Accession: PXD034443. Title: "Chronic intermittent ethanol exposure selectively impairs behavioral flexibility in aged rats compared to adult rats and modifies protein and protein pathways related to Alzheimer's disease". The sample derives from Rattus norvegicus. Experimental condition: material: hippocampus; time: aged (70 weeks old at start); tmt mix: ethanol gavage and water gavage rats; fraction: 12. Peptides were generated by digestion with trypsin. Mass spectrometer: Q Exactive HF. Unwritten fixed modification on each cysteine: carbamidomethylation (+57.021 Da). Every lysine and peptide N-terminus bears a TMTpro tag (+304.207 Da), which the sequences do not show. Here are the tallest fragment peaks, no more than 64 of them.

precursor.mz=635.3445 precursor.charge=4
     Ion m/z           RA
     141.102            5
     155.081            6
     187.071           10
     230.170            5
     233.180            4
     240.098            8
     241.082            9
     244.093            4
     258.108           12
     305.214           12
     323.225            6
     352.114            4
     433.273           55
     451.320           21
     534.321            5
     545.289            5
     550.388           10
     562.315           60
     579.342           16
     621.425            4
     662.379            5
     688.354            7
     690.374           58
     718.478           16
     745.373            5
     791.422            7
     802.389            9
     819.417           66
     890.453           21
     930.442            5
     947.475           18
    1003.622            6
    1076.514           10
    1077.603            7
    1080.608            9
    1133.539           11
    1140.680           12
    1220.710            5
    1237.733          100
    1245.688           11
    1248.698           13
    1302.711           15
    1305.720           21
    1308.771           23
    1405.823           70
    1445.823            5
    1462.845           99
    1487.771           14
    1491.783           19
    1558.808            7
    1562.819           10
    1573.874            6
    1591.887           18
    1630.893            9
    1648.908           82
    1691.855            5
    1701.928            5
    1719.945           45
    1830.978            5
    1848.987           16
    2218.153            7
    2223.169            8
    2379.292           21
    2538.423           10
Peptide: QEQEAGEGPAPHREPAVK - 99%
Calculated mass: 2537.3483 Da
Mass error: +0.2 ppm
Share of listed intensity explained: 81%
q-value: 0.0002
Observed mass: 2537.349 Da
Peak labels: y8 1237.733, y11 1462.845, y13 1648.908, y10 1405.823, b4 819.417, b2 562.315, b3 690.374, b1 433.273, y14 1719.945, y9 1308.771, y1 451.320, b5 890.453, b6 947.475, y12 1591.887, y4 718.478, y15 1848.987, whole tag 305.214, int(EQ) 258.108, y7 1140.680, b8 1133.539, int(GE) 187.071, b7 1076.514, y2 550.388, y13-18 1630.893, b4-17 802.389, int(EQ-18) 240.098, int(PAPHRE) 688.354, a4 791.422, y12-18 1573.874, int(GP) 155.081, y6 1003.622, y11-17 1445.823, a2 534.321, y15-18 1830.978, y8-17 1220.710, a3 662.379, b6-17 930.442, b13 1691.855, b2-17 545.289, y14-18 1701.928, y3 621.425, int(GEG) 244.093